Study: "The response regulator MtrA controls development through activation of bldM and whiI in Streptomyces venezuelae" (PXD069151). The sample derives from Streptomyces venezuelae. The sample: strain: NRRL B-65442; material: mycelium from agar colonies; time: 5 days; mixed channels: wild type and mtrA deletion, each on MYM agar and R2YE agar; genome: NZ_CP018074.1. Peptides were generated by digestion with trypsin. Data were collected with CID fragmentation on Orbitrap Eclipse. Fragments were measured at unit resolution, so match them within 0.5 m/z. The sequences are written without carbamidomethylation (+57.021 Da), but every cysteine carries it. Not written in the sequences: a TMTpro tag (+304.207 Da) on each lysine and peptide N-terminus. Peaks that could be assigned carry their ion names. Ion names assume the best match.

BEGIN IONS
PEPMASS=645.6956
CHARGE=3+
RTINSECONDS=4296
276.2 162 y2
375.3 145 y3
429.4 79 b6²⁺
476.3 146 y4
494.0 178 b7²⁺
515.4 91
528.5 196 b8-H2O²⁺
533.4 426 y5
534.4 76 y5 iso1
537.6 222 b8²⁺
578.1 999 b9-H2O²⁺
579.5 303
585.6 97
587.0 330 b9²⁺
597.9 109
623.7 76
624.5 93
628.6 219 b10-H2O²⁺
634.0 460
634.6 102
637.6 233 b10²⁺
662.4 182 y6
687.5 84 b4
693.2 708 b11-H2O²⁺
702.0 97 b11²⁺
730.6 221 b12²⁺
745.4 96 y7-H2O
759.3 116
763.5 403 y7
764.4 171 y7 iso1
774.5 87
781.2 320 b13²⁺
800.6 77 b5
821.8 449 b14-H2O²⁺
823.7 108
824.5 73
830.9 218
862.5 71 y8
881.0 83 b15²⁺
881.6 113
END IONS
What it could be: {"TLPALGESVTEGTVTR": 0.99}
Modified residues: only the fixed ones; Elemental formula: C77[13C]7H144N20[15N]2O29; Intensity explained: 76%; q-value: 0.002; Species: Streptomyces venezuelae; Precursor neutral mass: 1934.065 Da